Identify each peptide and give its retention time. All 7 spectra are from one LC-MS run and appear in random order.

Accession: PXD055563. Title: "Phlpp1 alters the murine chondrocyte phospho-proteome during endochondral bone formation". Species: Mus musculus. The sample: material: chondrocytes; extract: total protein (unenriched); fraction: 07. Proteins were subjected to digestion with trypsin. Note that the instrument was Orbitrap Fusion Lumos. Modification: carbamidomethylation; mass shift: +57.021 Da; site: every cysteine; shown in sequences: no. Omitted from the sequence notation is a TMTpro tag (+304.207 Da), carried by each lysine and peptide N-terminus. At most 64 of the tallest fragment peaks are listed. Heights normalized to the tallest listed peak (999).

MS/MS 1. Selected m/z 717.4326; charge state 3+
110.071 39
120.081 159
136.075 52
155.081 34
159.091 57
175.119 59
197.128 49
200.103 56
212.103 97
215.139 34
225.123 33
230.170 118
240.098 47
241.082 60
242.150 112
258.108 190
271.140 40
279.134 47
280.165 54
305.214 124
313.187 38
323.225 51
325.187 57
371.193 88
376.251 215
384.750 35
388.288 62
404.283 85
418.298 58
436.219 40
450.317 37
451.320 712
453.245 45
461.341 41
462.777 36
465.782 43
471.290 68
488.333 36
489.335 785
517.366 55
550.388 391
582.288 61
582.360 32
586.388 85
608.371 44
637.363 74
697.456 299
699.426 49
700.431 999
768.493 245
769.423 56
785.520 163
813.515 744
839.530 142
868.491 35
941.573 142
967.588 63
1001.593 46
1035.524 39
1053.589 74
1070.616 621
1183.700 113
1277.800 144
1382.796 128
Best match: ALPNIQEIQAAFVK - 99%
What each peak is: y1 451.320, y2 550.388, y3 697.456, y4 768.493, y4++ 384.750, y5 839.530, y6 967.588, b1 376.251, b2 489.335, b3 586.388, b4 700.431, b5 813.515, b6 941.573, b7 1070.616, b8 1183.700, b10 1382.796, b7-NH3 1053.589, a2 461.341, a5 785.520, QA internal 200.103, PN internal 212.103, QE-H2O internal 240.098, IQ internal 242.150, QE internal 258.108, QAA internal 271.140, IQA internal 313.187, LPN internal 325.187, IQE internal 371.193, PNIQ internal 453.245, PNIQE internal 582.288, imm(F) 120.081, whole tag 305.214
Recorded at 117.7 min

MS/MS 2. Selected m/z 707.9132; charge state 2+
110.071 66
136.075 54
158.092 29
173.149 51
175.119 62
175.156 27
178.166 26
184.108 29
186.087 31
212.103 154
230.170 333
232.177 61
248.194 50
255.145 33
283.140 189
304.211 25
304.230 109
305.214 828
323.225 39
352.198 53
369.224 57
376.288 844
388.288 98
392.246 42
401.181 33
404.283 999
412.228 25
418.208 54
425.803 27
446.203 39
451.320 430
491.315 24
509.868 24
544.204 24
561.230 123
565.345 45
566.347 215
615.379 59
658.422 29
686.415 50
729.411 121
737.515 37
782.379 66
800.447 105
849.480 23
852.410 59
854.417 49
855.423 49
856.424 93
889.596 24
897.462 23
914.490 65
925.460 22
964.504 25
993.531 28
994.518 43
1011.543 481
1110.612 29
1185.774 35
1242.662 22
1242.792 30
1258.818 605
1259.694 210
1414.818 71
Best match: VPNAYDK - 99%
What each peak is: y1 451.320, y2 566.347, y3 729.411, y4 800.447, y5 914.490, y6 1011.543, b1 404.283, b3 615.379, b4 686.415, b5 849.480, b6 964.504, y5-NH3 897.462, y6-H2O 993.531, y6-NH3 994.518, a1 376.288, a4 658.422, p 1414.818, NA-CO internal 158.092, PN-CO internal 184.108, NA internal 186.087, PN internal 212.103, PNA internal 283.140, PNAY internal 446.203, PNAYD internal 561.230, imm(Y) 136.075, whole tag 305.214
Recorded at 57.6 min

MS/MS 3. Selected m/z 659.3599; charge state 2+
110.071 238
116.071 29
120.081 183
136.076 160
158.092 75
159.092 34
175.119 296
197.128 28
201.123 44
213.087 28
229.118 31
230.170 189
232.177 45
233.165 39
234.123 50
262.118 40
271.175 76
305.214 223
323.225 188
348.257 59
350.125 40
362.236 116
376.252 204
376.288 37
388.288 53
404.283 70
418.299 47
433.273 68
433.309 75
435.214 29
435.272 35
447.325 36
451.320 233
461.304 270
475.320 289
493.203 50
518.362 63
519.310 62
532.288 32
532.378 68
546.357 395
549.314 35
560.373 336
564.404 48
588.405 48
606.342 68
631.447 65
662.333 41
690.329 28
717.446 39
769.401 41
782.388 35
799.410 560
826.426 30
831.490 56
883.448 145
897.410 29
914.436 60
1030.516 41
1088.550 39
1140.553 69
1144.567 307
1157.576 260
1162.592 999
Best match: VDSYGGFLR - 99%
What each peak is: y1 175.119, y3 435.272, y5 549.314, y7 799.410, y8 914.436, b1 404.283, b2 519.310, b3 606.342, b4 769.401, b5 826.426, b6 883.448, b7 1030.516, y1-NH3 158.092, y2-NH3 271.175, y5-NH3 532.288, y7-NH3 782.388, y8-NH3 897.410, a1 376.288, GGF internal 262.118, imm(F) 120.081, imm(Y) 136.076, whole tag 305.214
Recorded at 80.5 min

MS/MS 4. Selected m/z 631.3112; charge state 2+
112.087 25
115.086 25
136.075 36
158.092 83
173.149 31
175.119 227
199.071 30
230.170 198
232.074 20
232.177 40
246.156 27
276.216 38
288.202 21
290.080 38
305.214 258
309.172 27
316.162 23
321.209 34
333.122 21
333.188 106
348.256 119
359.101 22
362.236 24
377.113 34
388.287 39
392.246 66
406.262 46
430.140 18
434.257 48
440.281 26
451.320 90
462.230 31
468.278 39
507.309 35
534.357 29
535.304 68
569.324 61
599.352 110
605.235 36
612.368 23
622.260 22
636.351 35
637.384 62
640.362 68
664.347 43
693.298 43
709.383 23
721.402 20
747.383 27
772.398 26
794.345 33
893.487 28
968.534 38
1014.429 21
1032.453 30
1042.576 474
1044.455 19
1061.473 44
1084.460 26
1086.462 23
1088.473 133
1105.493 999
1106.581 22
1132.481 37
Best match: YTACESAR - 99%
What each peak is: y1 175.119, y2 246.156, y3 333.188, y4 462.230, y5 622.260, y6 693.298, y7 794.345, b1 468.278, b2 569.324, b3 640.362, y1-NH3 158.092, y3-NH3 316.162, y5-NH3 605.235, a1 440.281, a3 612.368, imm(R-NH3) 112.087, imm(Y) 136.075, whole tag 305.214
Recorded at 32.0 min

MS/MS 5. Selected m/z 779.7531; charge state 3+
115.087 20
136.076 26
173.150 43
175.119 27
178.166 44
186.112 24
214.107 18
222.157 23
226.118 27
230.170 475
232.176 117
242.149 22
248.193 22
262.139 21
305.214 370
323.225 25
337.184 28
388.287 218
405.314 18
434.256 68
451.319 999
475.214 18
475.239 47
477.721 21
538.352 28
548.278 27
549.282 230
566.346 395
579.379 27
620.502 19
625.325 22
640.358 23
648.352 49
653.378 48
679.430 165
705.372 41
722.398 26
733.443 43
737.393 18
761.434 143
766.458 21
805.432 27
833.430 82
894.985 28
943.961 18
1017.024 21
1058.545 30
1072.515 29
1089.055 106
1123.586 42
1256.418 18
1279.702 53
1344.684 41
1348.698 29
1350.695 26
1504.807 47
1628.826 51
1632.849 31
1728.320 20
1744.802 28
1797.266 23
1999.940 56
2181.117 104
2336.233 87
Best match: EDVGQPQPGRENFQK - 99%
What each peak is: y1 451.319, y2 579.379, y8 1279.702, y8++ 640.358, y10 1504.807, y13++ 894.985, b1 434.256, b2 549.282, b3 648.352, b4 705.372, b5 833.430, b7 1058.545, b14++ 943.961, b10-H2O 1350.695, a5 805.432, whole tag 305.214
Recorded at 51.5 min

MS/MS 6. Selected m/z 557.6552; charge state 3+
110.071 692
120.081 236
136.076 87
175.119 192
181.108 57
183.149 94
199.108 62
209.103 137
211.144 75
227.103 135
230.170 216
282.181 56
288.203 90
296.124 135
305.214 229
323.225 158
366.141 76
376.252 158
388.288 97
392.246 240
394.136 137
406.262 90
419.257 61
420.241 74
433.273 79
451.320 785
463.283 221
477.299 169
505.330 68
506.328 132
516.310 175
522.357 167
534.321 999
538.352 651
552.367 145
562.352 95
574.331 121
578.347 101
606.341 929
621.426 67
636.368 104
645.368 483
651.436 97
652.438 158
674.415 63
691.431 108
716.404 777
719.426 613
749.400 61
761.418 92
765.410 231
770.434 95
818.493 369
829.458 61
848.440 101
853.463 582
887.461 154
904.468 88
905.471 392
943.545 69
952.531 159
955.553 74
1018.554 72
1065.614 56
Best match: TAEIVHAATANLR - 99%
What each peak is: y1 175.119, y2 288.203, y5 574.331, y6 645.368, y7 716.404, y8 853.463, y9 952.531, y10 1065.614, b1 406.262, b2 477.299, b3 606.341, b4 719.426, b5 818.493, b6 955.553, a3 578.347, a4 691.431, HA-CO internal 181.108, HA internal 209.103, imm(H) 110.071, whole tag 305.214
Recorded at 72.9 min

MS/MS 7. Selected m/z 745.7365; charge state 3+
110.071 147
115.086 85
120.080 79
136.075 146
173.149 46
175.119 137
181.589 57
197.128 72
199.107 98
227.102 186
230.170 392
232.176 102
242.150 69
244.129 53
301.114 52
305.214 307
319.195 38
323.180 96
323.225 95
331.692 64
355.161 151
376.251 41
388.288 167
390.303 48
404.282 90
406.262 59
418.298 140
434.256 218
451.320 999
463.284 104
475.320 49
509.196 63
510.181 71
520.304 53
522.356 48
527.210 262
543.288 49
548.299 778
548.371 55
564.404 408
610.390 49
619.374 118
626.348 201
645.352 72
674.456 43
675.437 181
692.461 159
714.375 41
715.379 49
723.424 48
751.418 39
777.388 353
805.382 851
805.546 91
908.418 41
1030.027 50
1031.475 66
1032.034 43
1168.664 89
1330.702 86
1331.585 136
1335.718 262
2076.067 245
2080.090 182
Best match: ENPCPEQGDVIQIK - 99%
What each peak is: y1 451.320, y2 564.404, y3 692.461, y4 805.546, b1 434.256, b2 548.299, b3 645.352, b4 805.382, b6 1031.475, b9 1331.585, y3-H2O 674.456, y3-NH3 675.437, a1 406.262, a2 520.304, a4 777.388, PE-CO internal 199.107, PE internal 227.102, IQ internal 242.150, QGD internal 301.114, PEQ internal 355.161, PEQGD internal 527.210, whole tag 305.214
Recorded at 76.7 min